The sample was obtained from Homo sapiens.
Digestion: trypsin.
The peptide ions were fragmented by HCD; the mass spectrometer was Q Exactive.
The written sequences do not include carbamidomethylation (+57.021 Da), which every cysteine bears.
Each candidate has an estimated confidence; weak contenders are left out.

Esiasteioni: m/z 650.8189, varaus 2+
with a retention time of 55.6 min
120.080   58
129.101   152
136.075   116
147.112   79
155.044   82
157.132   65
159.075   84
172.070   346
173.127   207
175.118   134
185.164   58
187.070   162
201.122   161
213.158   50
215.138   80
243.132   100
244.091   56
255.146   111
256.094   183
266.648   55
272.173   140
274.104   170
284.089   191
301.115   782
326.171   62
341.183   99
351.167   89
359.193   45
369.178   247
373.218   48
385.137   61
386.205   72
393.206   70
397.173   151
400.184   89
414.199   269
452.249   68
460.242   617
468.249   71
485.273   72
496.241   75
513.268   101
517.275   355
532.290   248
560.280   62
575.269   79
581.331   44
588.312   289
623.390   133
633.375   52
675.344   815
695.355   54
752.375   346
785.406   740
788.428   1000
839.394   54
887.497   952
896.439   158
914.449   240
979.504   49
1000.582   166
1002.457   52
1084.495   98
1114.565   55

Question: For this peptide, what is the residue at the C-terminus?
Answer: Lysine, K.

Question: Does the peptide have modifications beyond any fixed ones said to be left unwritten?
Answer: None.

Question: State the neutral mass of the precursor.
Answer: The neutral mass is 1299.623 Da, from (m/z − 1.00728) × 2.

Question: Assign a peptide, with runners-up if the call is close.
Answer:
- GESIEPLDPSEK | 0.99

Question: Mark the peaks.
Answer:
- 129.101: y1-H2O+
- 147.112: y1+
- 159.075: a2+
- 187.070: b2+
- 256.094: b3-H2O+
- 274.104: b3+
- 326.171: internal PLD
- 369.178: b4-H2O+
- 393.206: y7++
- 460.242: y4+
- 575.269: y5+
- 785.406: y7+
- 896.439: y8-H2O+
- 914.449: y8+
- 1114.565: y10+

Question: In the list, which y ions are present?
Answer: y1, y4, y5, y7, y8 and y10.